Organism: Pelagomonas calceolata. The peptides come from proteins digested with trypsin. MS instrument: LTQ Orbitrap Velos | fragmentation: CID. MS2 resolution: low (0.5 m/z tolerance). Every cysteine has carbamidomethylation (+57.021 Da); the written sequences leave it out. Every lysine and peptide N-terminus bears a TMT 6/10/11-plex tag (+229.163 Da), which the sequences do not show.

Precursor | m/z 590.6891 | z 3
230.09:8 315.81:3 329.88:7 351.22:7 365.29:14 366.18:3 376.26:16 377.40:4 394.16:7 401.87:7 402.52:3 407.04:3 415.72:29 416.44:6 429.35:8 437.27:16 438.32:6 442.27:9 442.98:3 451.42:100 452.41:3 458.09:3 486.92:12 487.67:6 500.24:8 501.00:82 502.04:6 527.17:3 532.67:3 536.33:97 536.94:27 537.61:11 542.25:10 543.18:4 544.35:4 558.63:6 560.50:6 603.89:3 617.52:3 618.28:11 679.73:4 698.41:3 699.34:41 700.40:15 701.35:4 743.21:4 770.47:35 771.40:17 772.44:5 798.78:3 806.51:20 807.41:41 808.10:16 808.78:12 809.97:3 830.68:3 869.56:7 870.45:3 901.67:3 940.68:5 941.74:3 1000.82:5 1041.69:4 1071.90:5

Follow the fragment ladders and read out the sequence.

Neutral precursor mass: 1769.045 Da, from m/z 590.6891 at charge 3+.

y ladder, starting at 19.018 for water plus a proton, read from the C-terminus:
y1 376.26: +357.24 = K(+229.16)
y2 536.33: +160.07 = C(+57.02)
y3 699.34: +163.01 = Y
y4 770.47: +71.13 = A
y5 869.56: +99.09 = V
y6 940.68: +71.12 = A
y7 1041.69: +101.01 = T
Remaining mass between the last y ion and MH+: 728.36 = an unread stretch

b series, N-terminal residue first, counted from a proton (1.007):
b(n) 830.68: +829.67 = an unread stretch
b(n) 901.67: +70.99 = A
b(n) 1000.82: +99.15 = V

So far the sequence reads [728.36 Da]TAVAYCK, with masses in place of the unread parts.

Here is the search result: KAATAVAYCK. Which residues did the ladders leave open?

728.36 = [+229.1629]-K[+229.1629]AA (calculated 728.495)
Total: 1769.048 Da calculated, 1769.045 Da from the precursor.

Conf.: confident, 99%
Explained peaks: 376.26 [y1]; 536.33 [y2]; 699.34 [y3]; 770.47 [y4]; 869.56 [y5]; 940.68 [y6]; 1041.69 [y7]; 365.29 [b3++]; 830.68 [b4]; 415.72 [b4++]; 901.67 [b5]; 451.42 [b5++]; 1000.82 [b6]; 501.00 [b6++]; 618.28 [b8++]; 442.27 [b5-H2O++]; 377.40 [y1 M+1]; 700.40 [y3 M+1]; 771.40 [y4 M+1]; 870.45 [y5 M+1]; 941.74 [y6 M+1]